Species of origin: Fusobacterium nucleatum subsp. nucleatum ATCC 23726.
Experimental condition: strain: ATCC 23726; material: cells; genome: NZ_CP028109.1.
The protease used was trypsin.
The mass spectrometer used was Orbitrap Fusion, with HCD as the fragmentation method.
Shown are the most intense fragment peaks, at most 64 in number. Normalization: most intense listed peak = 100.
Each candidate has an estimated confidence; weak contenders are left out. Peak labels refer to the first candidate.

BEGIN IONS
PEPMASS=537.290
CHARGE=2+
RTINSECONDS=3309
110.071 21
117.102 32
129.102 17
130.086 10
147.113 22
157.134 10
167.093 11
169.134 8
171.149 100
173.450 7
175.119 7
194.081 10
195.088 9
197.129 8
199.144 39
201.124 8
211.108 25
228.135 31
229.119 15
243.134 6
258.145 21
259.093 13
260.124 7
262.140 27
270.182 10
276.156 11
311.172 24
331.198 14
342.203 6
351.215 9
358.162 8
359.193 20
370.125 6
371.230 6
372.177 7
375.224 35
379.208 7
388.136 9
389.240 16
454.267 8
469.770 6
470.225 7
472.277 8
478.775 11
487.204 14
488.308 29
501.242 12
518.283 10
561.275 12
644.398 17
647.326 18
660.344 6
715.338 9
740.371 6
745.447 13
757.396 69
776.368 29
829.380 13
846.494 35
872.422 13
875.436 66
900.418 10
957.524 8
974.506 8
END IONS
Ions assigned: 171.149: a2 | 875.436: y7 | 199.144: b2 | 776.368: y6 | 147.113: y1 | 258.145: y2-18 | 647.326: y5 | 129.102: y1-18 | 389.240: y3 | 487.204: VEEE internal | 276.156: y2 | 518.283: y4 | 130.086: y1-17 | 388.136: EEE internal | 358.162: VEE internal | 974.506: y8 | 372.177: EEL internal | 371.230: y3-18 | 370.125: EEE-18 internal
Putative peptide: VVVEEELEK, probability 99%
Calculated monoisotopic mass: 1072.5652 Da; Bond coverage: 8 of 8; Source protein: DNA topoisomerase 1 (topA, D5RCN1); Residues: 564-572; Measured neutral mass: 1072.565 Da; Residues the ladder does not order: none